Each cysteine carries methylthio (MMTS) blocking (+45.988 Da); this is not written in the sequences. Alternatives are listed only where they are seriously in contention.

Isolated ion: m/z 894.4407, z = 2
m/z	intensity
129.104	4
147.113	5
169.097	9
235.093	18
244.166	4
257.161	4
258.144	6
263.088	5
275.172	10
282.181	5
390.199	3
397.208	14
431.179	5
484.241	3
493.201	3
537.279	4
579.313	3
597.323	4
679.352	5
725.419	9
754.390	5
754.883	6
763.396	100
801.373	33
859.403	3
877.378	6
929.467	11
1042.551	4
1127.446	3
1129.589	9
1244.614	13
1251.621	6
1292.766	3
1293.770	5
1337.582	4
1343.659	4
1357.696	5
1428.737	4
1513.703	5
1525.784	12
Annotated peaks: 147.113 y1 +K, 275.172 y2 +Q, 390.199 y3 +D, 801.373 y7, 929.467 y8 +K, 1042.551 y9 +L, 1129.589 y10 +S, 1244.614 y11 +D, 1357.696 y12 +L, 679.352 y12^2, 1428.737 y13 +A, 1525.784 y14 +P, 763.396 y14^2, 263.088 b2 +CI, 431.179 b4 +PA, 859.403 b8, 1513.703 b14, 257.161 y2-18, 258.144 y2-17, 754.390 y14-18^2, 754.883 y14-17^2, 1251.621 b12-18, 235.093 a2, 169.097 internal PA, 282.181 internal IPA, 397.208 internal PALD, 484.241 internal PALDS, 597.323 internal PALDSL
Leading candidate: CIPALDSLKPANEDQK
Confidence in the match: very strong
Not ruled out: none in contention
Molecular formula: C75H126N20O26S2; Intensity explained: 86%; Bonds covered: 11 of 15; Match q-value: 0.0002; Source protein: 60 kDa heat shock protein, mitochondrial (Hspd1, P63039); Residues: 447-462; Precursor neutral mass: 1786.867 Da; Order taken from the database: C1-I2, P10-E13

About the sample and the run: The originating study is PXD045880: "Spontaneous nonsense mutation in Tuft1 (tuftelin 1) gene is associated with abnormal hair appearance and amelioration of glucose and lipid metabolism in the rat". Origin (species): Rattus norvegicus. The sample: strain: BXH6 recombinant inbred; material: liver; genotype: wild type. The digesting enzyme was trypsin. The instrument in this experiment was Orbitrap Exploris 480; ions were fragmented by HCD.